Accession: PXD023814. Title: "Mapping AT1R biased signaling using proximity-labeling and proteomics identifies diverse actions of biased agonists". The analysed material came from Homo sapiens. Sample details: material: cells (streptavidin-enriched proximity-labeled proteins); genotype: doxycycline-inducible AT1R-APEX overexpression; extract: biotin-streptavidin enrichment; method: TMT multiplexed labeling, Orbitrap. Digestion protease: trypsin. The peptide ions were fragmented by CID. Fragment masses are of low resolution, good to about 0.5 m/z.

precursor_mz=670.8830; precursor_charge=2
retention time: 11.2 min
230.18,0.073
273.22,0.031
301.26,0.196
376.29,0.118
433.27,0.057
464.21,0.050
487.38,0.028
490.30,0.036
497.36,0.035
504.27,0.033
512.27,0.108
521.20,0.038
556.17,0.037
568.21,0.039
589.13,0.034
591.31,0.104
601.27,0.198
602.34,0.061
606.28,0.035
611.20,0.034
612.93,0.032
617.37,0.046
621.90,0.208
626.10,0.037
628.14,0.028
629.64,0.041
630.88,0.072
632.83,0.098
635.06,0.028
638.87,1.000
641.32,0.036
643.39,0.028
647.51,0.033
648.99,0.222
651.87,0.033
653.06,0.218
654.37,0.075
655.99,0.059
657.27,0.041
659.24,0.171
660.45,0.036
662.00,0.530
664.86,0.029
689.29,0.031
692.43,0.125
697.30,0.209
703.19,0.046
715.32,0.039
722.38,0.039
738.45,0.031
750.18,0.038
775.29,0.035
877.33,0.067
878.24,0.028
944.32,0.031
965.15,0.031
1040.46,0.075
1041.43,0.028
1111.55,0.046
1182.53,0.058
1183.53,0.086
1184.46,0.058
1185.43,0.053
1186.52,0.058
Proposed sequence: (+229.16)-AYGQTGTGK(+229.16)
Est. probability: 99%
PTMs: a TMT 6/10/11-plex tag on the N-terminus and a TMT 6/10/11-plex tag on K9
Calculated monoisotopic mass: 1339.7502 Da
Precursor mass error: +1.0 ppm
Matched intensity: 26%
Measured neutral mass: 1339.751 Da
Cleavage: one end was not made by the enzyme
Order taken from the database: G6-T7
Fragment ions: a1 at 273.22; b1 at 301.26; y1 at 376.29; y2 at 433.27; b2 at 464.21; b3 at 521.20; y4 at 591.31; precursor-18^2 at 662.00; y5 at 692.43; a5 at 722.38; y7 at 877.33; y7 iso1 at 878.24; y8 at 1040.46; y8 iso1 at 1041.43